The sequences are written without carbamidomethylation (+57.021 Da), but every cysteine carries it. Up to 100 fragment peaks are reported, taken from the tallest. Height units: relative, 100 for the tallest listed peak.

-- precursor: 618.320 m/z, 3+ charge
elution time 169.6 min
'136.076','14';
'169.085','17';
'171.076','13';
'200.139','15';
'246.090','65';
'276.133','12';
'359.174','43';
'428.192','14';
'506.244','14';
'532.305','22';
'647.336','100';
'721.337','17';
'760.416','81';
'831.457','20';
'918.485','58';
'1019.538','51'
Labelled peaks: 200.139 [y2-18] | 246.090 [b2] | 276.133 [internal FQ] | 359.174 [b3] | 506.244 [b4] | 532.305 [y5] | 647.336 [y6] | 721.337 [b6] | 760.416 [y7] | 831.457 [y8] | 918.485 [y9] | 1019.538 [y10]
Assignment: MNLFQSITSALDNSLAK
Probability: 0.99
Runners-up: none close
Modifications: none; Monoisotopic mass: 1851.9400 Da; Share of listed intensity explained: 89%; Cleavages seen: 10 of 16; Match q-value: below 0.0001; From protein: 2-oxoisovalerate dehydrogenase subunit beta, mitochondrial (Bckdhb, Q6P3A8); Protein positions: 69-85; Protein's organism: Mus musculus; Measured neutral mass: 1851.938 Da; Stretches of unproven order: M1-N2, Q5-S6, N13-K17

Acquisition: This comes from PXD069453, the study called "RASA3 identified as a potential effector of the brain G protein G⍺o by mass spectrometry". Material from Mus musculus was analysed. Sample details: material: whole brain lysate immunoprecipitate; treatment: anti-Gαo IP, GDP; dose: 100 µM nucleotide; extract: gel plug in-gel tryptic digest. Digested with trypsin. Acquired on Q Exactive Plus.